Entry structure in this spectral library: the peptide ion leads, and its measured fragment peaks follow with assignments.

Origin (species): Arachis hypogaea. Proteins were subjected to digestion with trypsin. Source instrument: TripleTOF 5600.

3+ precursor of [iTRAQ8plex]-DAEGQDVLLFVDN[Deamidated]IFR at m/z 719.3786
- 136.07   395
- 145.10   432
- 147.11   341
- 165.11   317
- 166.10   657
- 175.12   790 y1
- 187.10   392
- 191.10   445
- 201.12   342
- 201.18   528
- 203.18   286
- 213.09   289
- 219.19   497
- 255.09   945
- 259.10   395
- 284.09   322
- 305.16   291 y2-NH3
- 305.20   320
- 306.14   266
- 315.17   290
- 316.15   290
- 322.18   262 y2
- 344.13   266
- 391.19   249
- 404.28   267
- 419.25   250
- 420.23   868
- 420.24   577 b1
- 435.27   734 y3
- 451.31   851
- 491.27   425 b2
- 491.30   368
- 504.29   416
- 533.28   493 y4-NH3
- 550.29   288 y4
- 550.31   813
- 550.33   654
- 551.27   386
- 560.28   262
- 578.31   258
- 579.32   262
- 592.32   343 a3
- 620.29   263
- 620.33   710 b3
- 665.33   444 y5
- 677.34   680 b4
- 691.39   298
- 749.38   326
- 762.42   288
- 764.39   392 y6
- 764.42   314
- 805.39   527 b5
- 866.45   494
- 911.46   315 y7
- 911.50   368
- 912.47   391
- 920.39   497
- 920.41   1000 b6
- 920.45   501
- 921.44   524
- 1019.49   421 b7
- 1019.52   342
- 1024.55   794 y8
- 1684.77   265
Reliability: near certain

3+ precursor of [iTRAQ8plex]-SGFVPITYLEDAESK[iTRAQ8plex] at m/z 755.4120
- 110.07   102
- 130.06   74
- 136.07   903 imm(Y)
- 141.10   136
- 143.10   113
- 145.11   178
- 147.11   135
- 159.09   74
- 161.11   93
- 163.11   93
- 175.12   108
- 183.15   136
- 201.18   385
- 203.18   147
- 205.19   102
- 207.11   78
- 215.14   121
- 219.19   337
- 221.19   74
- 265.12   101 TY internal
- 277.15   85
- 294.18   306 PIT-H2O internal
- 305.21   167
- 312.19   167 PIT internal
- 323.22   163
- 392.25   98 b1
- 404.27   115
- 418.29   75
- 440.27   67
- 449.28   93
- 451.30   137
- 451.32   339 y1
- 461.30   81
- 522.34   73
- 538.32   70
- 538.35   285 y2
- 564.41   83
- 568.33   178
- 568.34   182 a3
- 596.33   861 b3
- 649.38   67 y3-H2O
- 667.37   77
- 667.39   155 y3
- 667.41   147
- 677.38   69 b4-H2O
- 694.40   85
- 695.36   79
- 695.40   1000 b4
- 695.43   463
- 707.39   137
- 738.42   85 y4
- 778.42   73
- 778.46   69
- 792.44   77 b5
- 796.43   81
- 853.46   136 y5
- 905.54   132 b6
- 906.53   73
- 982.51   113 y6
- 988.58   186 b7-H2O
- 988.60   74
- 988.63   89
- 1006.61   89
- 1095.58   69 y7
Reliability: near certain